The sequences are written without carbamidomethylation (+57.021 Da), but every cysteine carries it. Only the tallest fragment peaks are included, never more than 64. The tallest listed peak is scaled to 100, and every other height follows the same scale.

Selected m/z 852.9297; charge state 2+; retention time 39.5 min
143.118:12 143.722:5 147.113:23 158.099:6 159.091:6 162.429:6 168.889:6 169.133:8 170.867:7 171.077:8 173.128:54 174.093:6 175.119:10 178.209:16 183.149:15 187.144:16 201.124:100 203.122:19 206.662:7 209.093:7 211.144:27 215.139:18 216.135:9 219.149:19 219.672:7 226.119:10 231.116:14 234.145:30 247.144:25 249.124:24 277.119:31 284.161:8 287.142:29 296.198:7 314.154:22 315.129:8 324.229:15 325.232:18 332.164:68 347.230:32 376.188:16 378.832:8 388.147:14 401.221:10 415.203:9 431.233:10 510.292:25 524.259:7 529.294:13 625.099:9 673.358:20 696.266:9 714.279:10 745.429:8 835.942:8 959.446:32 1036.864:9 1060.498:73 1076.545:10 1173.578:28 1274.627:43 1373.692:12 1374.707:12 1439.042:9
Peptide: SLMVTITGNDYYLSK 99%
Formula: C76H121N17O25S
Intensity explained: 58%
Bond coverage: 11 of 14
Protein match: Uncharacterized protein (Fjoh_1946, A5FIJ6)
Residues: 190-204
Protein's organism: Flavobacterium johnsoniae
Observed mass: 1703.845 Da
Marked peaks: 147.113 y1; 173.128 a2; 187.144 internal-TI-CO; 201.124 b2; 203.122 internal-MV-CO; 215.139 internal-TI; 216.135 y2-H2O; 231.116 internal-MV; 234.145 y2; 314.154 b3-H2O; 332.164 b3; 347.230 y3; 388.147 internal-TGND; 431.233 b4; 510.292 y4; 673.358 y5; 959.446 y8; 1060.498 y9; 1173.578 y10; 1274.627 y11; 1373.692 y12; 1374.707 y12 isotope

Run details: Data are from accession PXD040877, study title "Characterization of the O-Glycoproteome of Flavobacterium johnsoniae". In terms of species, the sample is from Flavobacterium johnsoniae UW101. Peptides were generated by digestion with trypsin. Acquisition instrument: Orbitrap Fusion Lumos.